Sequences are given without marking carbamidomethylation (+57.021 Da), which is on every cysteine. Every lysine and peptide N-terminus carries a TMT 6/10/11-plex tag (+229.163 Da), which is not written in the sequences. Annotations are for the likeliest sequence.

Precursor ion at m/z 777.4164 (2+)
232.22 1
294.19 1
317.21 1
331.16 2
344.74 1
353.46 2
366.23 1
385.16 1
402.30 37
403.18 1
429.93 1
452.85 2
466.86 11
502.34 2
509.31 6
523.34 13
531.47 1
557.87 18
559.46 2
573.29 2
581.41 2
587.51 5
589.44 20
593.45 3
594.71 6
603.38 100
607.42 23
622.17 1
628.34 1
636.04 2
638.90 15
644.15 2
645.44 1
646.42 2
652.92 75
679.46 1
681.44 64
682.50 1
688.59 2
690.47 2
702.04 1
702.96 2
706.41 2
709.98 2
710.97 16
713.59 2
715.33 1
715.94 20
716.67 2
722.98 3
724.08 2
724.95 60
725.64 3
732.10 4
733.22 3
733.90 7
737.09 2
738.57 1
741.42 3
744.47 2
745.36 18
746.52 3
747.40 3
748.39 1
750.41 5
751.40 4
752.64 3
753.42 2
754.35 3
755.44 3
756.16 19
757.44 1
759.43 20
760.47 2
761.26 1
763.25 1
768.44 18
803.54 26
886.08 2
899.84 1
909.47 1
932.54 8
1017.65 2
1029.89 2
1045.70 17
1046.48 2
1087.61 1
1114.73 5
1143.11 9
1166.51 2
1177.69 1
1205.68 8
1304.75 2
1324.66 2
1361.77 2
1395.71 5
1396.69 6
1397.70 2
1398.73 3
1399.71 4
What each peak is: y5 509.31, b5^2+ 523.34, b1 587.51, b6^2+ 603.38, b7^2+ 652.92, b8^2+ 681.44, b2 688.59, b9-H2O^2+ 715.94, b9^2+ 724.95, prec-H2O^2+ 768.44, b3 803.54, b4 932.54, a5 1017.65, b5 1045.70, b6 1205.68, b7 1304.75
ID: KTDELCVGSS
Conf.: firm, 99%
Molecular formula: C59[13C]8H114N14[15N]2O23S
Calculated monoisotopic mass: 1552.8173 Da
Bonds covered: 9 of 9
Protein's organism: Homo sapiens
Stretches of unproven order: none

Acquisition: Organism(s): Homo sapiens. Recorded for this sample: run type: fraction series; strain: Jurkat; material: cells; health: T-cell acute lymphoblastic leukemia cell line; time: 4 hours; tmt channels: vehicle (DMSO) x3, ALV1 1 µM, ALV2 1 µM; fraction: 9. Digestion was done with trypsin. Spectra were acquired by CID fragmentation; the instrument was Orbitrap Fusion Lumos. Fragments were measured at unit resolution, so match them within 0.5 m/z.